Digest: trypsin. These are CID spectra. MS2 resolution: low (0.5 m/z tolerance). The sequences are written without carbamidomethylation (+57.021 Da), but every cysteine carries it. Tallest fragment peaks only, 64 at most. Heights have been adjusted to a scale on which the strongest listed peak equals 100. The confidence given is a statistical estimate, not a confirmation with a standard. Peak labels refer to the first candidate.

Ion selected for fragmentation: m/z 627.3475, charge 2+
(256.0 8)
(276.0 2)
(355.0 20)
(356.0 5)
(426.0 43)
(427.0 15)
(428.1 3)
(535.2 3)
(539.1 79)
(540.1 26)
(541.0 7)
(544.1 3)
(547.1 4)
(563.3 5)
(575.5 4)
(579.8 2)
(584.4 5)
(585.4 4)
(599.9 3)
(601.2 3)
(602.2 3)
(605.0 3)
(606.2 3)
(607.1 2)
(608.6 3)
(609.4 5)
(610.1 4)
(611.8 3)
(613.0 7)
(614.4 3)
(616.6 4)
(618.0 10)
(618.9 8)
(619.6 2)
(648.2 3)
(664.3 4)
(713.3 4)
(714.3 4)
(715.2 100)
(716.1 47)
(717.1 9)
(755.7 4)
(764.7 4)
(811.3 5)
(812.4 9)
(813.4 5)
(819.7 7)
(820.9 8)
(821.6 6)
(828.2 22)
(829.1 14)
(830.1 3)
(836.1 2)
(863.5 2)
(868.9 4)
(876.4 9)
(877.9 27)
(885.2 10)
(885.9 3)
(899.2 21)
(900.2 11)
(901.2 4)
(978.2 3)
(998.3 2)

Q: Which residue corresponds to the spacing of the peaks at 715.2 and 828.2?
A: The match is leucine or isoleucine (L/I): gap 113.0, residue mass 113.1.

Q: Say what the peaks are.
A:
- b(3), 256.0
- y(2), 276.0
- b(4), 355.0
- b(4) isotope, 356.0
- b(5), 426.0
- b(5) isotope, 427.0
- b(6), 539.1
- b(6) isotope, 540.1
- y(5)-NH3, 601.2
- y(6), 715.2
- y(6) isotope, 716.1
- y(7)-NH3, 811.3
- y(7), 828.2
- y(7) isotope, 829.1
- y(8), 899.2
- y(8) isotope, 900.2
- y(9), 998.3

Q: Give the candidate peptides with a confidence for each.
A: [+42.0106]-AAAVAIPDNLTR (very high)

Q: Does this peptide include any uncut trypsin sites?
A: There are none.